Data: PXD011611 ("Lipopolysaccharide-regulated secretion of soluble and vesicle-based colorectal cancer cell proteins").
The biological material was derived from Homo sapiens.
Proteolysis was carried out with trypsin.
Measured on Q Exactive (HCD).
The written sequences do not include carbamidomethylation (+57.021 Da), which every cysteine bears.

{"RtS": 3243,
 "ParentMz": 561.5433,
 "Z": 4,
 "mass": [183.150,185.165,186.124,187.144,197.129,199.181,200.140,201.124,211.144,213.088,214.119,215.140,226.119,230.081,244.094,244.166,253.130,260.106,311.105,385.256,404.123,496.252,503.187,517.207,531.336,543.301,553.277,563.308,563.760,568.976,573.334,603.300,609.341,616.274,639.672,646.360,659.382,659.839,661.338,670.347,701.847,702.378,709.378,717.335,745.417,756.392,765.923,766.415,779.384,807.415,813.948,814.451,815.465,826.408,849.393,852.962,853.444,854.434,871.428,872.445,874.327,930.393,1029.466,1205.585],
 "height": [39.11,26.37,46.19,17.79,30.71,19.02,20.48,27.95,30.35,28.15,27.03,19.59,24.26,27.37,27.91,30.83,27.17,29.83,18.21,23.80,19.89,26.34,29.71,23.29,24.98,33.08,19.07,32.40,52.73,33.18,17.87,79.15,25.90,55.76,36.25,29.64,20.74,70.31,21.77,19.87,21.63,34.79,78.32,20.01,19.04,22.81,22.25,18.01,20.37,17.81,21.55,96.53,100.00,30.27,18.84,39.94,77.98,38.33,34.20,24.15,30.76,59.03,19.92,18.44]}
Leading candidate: VCENIPIVLCGN(deam)KVDIKDR
Certainty: 95%
Modified residues: deamidation on N12
Formula: C95H163N27O31S2
Share of listed intensity explained: 30%
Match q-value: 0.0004
Protein's organism: Homo sapiens
Measured neutral mass: 2242.144 Da
Explained peaks:
ion	m/z
b2	260.106
internal CEN	404.123
b4	503.187
internal CENI	517.207
y14+++	543.301
y10++	603.300
b5	616.274
y5	646.360
y11++	659.839
y12++	709.378
y6	745.417
y13++	765.923
y14++	814.451
b7	826.408
y10	1205.585